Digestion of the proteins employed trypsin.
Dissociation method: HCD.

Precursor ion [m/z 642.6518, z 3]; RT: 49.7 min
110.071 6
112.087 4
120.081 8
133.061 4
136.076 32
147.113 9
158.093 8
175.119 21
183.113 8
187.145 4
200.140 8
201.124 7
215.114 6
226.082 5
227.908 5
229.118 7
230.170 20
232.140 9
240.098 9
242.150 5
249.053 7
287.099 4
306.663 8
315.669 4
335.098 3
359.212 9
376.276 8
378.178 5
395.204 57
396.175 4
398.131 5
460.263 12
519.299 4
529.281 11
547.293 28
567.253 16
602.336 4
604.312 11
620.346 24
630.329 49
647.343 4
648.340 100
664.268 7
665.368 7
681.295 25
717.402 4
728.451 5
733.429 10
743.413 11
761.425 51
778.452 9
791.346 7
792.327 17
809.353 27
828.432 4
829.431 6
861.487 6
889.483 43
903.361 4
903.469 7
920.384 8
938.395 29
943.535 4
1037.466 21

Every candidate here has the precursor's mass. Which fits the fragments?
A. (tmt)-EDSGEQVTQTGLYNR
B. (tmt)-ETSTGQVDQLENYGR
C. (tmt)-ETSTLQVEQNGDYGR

Chosen: C ((tmt)-ETSTLQVEQNGDYGR).

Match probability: 99%
Marked peaks: 112.087 = immonium R-17, 136.076 = immonium Y, 158.093 = y1-17, 175.119 = y1, 201.124 = internal VE-28, 215.114 = y2-17, 229.118 = internal VE, 230.170 = whole tag, 232.140 = y2, 242.150 = internal LQ, 287.099 = internal NGD, 359.212 = b1, 378.178 = y3-17, 395.204 = y3, 396.175 = y7-18^2, 460.263 = b2, 519.299 = a3, 529.281 = b3-18, 547.293 = b3, 567.253 = y5, 620.346 = a4, 630.329 = b4-18, 648.340 = b4, 664.268 = y6-17, 681.295 = y6, 733.429 = a5, 743.413 = b5-18, 761.425 = b5, 791.346 = y7-18, 792.327 = y7-17, 809.353 = y7, 861.487 = a6, 889.483 = b6, 920.384 = y8-18, 938.395 = y8, 1037.466 = y9